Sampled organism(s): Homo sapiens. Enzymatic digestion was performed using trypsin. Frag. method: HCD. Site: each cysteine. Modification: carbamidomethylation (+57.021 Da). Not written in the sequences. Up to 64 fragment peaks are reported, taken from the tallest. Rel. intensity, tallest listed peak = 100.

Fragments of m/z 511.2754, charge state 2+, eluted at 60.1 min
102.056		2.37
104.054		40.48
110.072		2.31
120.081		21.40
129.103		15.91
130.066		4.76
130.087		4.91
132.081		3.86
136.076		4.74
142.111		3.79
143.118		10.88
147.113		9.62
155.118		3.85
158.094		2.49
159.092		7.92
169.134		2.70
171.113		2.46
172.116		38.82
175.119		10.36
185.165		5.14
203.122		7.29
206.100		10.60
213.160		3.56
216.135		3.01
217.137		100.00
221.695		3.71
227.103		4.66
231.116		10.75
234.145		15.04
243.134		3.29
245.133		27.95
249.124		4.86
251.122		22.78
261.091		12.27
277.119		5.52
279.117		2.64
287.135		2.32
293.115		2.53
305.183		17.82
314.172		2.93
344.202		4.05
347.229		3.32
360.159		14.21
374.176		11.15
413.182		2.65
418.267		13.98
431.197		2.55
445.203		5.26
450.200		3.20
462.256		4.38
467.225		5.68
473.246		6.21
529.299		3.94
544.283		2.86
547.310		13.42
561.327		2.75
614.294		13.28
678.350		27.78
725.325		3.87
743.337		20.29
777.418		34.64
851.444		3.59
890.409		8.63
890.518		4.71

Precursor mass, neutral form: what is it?
With 1.00728 as the proton mass, (m/z − 1.00728) × 2 = 1020.536 Da.

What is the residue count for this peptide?
A total of 9 residues.

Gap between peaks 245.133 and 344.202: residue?
Delta = 99.069; match: valine (V) (residue mass 99.068).

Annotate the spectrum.
y1 147.113
y2 234.145
y3 305.183
y4 418.267
y5 547.310
y6 678.350
y7 777.418
b2 245.133
b3 344.202
y1-H2O 129.103
y1-NH3 130.087
y2-H2O 216.135
y5-H2O 529.299
a2 217.137
int LV-CO 185.165
int VM-CO 203.122
int LV 213.160
int VM 231.116
int EL 243.134
int ME 261.091
int ELA 314.172
int VME 360.159
int MEL 374.176
int LVME 473.246
E immonium 102.056
M immonium 104.054

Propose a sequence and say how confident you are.
MLVMELASK [almost certain]

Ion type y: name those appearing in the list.
y1, y2, y3, y4, y5, y6 and y7.

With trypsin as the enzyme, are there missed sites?
Zero missed sites.

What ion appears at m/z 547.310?
m/z 547.310 is identified as y5, representing the last 5 residues (ELASK), charge 1+.